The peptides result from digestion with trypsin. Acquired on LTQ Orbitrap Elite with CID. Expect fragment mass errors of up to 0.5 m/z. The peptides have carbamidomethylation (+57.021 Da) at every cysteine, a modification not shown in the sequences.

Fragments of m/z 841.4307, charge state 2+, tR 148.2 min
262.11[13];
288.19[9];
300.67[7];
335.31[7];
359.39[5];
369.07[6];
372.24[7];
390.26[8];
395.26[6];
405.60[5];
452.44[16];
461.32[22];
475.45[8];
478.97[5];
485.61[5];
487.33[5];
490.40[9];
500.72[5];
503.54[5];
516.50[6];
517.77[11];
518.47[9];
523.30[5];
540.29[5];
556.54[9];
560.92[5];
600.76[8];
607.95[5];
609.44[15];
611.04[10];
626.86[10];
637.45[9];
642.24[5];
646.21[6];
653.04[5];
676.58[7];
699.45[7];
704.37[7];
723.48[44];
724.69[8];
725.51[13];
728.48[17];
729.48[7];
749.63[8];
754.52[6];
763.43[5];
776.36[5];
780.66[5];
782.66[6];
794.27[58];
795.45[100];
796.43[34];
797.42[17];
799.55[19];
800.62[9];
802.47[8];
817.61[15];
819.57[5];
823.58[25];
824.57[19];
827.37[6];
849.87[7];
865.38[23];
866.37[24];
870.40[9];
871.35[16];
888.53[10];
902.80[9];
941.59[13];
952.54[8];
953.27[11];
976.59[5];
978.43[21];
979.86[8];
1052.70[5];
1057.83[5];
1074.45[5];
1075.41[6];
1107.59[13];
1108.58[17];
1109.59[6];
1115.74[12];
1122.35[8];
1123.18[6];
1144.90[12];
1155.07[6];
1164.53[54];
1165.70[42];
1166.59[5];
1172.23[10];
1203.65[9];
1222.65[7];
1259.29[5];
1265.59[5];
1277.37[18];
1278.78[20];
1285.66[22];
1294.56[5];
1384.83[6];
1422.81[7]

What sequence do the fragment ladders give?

The neutral mass calculated from the precursor m/z 841.4307 and charge 2+ is 1680.847 Da.

From a start of water plus a proton (19.018), the y ions read from the C-terminal end:
y2 262.11: +243.09 = tentatively D + K/Q, or E + N, or G + W, or R + S, order unknown
y3 390.26: +128.15 = K/Q
y4 461.32: +71.06 = A
y6 723.48: +262.16 = tentatively D + F, or D + M(+15.99), or M + M, or V + Y, order unknown
y7 794.27: +70.79 = A
y8 865.38: +71.11 = A
y9 978.43: +113.05 = L/I
y10 1107.59: +129.16 = E
y11 1164.53: +56.94 = G
y12 1277.37: +112.84 = L/I
Gap between the last y ion and the whole peptide (MH+): 404.48 = an unread stretch

Beginning at a proton (1.007), read the b ions from the N-terminus:
b 518.47: +517.46 = an unread stretch
b 704.37: +185.90 = tentatively W, or A + D, or E + G, or S + V, order unknown
b 817.61: +113.24 = L/I
b 888.53: +70.92 = A
b 1074.45: +185.92 = tentatively W, or A + D, or E + G, or S + V, order unknown

Given the precursor mass, the b ion at 1074.45 and the y ion at 723.48 break bonds that are 115.07 apart: D
Given the precursor mass, the b ion at 1074.45 and the y ion at 461.32 break bonds that are 147.09 apart: F

What the steps support is {404.48}LGELAADFA(K/Q){243.09}; they leave the rest open. L stands for leucine or isoleucine, which have the same mass.

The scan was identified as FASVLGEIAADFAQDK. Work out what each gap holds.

FASV weighs 404.206, for the gap of 404.48.
DK weighs 243.122, for the gap of 243.09.
Its calculated mass is 1680.836 Da, and the precursor gives 1680.847.

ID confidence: high, 99%
Fragment ions: 794.27: y7, 1164.53: y11, 723.48: y6, 1165.70: y11 13C, 865.38: y8, 461.32: y4, 978.43: y9, 799.55: b8-H2O, 1277.37: y12, 817.61: b8, 941.59: b10-H2O, 1107.59: y10, 262.11: y2, 888.53: b9, 288.19: b3-H2O, 518.47: b5, 870.40: b9-H2O, 800.62: b8-H2O 13C, 1203.65: b12-H2O, 390.26: y3, 704.37: b7, 372.24: y3-H2O, 1074.45: b11, 776.36: y7-H2O